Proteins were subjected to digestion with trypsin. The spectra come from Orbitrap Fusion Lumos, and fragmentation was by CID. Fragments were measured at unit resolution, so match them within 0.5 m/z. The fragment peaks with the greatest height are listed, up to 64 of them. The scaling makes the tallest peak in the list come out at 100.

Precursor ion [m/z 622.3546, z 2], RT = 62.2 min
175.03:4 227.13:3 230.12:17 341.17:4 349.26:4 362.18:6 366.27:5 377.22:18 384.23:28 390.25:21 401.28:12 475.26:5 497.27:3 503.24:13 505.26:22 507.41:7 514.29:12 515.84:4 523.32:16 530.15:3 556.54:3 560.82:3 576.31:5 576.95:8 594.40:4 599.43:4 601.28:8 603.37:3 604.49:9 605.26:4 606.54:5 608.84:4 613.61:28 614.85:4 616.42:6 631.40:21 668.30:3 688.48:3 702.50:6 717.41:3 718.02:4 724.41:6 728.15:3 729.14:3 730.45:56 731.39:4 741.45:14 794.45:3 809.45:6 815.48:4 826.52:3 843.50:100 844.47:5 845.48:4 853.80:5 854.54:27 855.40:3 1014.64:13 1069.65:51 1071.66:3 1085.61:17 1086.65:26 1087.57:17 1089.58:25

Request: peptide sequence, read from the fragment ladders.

Precursor m/z 622.3546 at 2+ works out to 1242.695 Da neutral mass.

y ions: C-terminus first, starting mass water plus a proton (19.018):
y1 175.03: +156.01 = R
y3 401.28: +226.25 = a gap that may be E + P, or L/I + L/I (this step gives no order)
y4 514.29: +113.01 = L/I
y6 741.45: +227.16 = a gap that may be A + R, or L/I + N, or Q + V (this step gives no order)
y7 854.54: +113.09 = L/I
Interval from the last y ion to the full peptide (MH+): 389.16 = C(+57.02) with the terminal +229.16

b series (read from the N-terminus; start 1.007, a proton):
b1 390.25: +389.24 = C(+57.02) with the terminal +229.16
b2 503.24: +112.99 = L/I
b3 631.40: +128.16 = Q
b4 730.45: +99.05 = V
b5 843.50: +113.05 = L/I
b7 1069.65: +226.15 = a gap that may be E + P, or L/I + L/I (this step gives no order)
From the last b ion up to MH+ less water: 156.04 = R

These singly charged ions give only part of the sequence: (+229.16)-C(+57.02)LQVL<gap 226.15>R. L = Leu or Ile.

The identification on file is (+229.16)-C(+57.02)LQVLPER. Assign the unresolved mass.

226.15: PE, 226.095 by calculation
Its calculated mass is 1242.696 Da, and the precursor gives 1242.695.

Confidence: confident, 99%
Fragment annotation: 843.50 (b5+), 730.45 (b4+), 1069.65 (b7+), 384.23 (y3-NH3+), 613.61 (precursor-H2O++), 854.54 (y7+), 631.40 (b3+), 390.25 (b1+), 741.45 (y6+), 503.24 (b2+), 514.29 (y4+), 401.28 (y3+), 702.50 (a4+), 724.41 (y6-NH3+), 844.47 (b5+ isotope), 475.26 (a2+), 731.39 (b4+ isotope), 175.03 (y1+), 603.37 (a3+), 826.52 (b5-NH3+), 855.40 (y7+ isotope), 497.27 (y4-NH3+)